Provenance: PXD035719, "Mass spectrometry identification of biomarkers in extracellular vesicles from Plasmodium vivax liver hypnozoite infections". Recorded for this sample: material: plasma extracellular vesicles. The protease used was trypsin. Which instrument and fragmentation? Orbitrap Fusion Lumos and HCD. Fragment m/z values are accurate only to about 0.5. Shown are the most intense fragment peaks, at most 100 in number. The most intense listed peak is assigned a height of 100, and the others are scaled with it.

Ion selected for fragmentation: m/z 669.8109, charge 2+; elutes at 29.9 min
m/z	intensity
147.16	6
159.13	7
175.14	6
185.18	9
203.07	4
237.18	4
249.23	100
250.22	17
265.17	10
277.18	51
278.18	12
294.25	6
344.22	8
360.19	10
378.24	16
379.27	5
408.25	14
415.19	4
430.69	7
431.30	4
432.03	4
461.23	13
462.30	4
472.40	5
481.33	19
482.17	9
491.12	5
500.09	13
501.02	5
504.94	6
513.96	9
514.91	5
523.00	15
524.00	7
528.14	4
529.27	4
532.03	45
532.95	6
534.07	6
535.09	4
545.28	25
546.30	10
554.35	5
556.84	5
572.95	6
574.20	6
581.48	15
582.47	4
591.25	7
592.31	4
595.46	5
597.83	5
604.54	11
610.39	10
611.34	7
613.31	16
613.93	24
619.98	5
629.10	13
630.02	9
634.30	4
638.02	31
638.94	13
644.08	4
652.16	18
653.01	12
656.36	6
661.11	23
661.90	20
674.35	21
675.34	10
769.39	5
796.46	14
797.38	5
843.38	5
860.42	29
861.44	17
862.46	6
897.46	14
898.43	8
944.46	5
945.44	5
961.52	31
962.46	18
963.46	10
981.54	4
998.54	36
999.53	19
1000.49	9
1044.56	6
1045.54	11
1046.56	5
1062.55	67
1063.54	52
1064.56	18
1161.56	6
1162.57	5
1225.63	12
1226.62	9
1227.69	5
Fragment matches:
- 147.16: y1
- 159.13: immonium W
- 249.23: a2
- 277.18: b2
- 294.25: y2
- 360.19: b3-H2O
- 378.24: b3
- 379.27: b3 13C
- 408.25: y3
- 430.69: y6++
- 461.23: b4-H2O
- 481.33: y7++
- 532.03: y8++
- 545.28: y4
- 546.30: y4 13C
- 613.31: y9++
- 656.36: y5-H2O
- 661.11: precursor-H2O++
- 674.35: y5
- 675.34: y5 13C
- 843.38: y6-NH3
- 860.42: y6
- 861.44: y6 13C
- 944.46: y7-NH3
- 961.52: y7
- 962.46: y7 13C
- 1044.56: y8-H2O
- 1045.54: b8
- 1046.56: b8 13C
- 1062.55: y8
- 1063.54: y8 13C
- 1225.63: y9
- 1226.62: y9 13C
Possible identities:
1. IYTTWEHNM(ox)K (0.99)
Formula: C60H87N15O18S
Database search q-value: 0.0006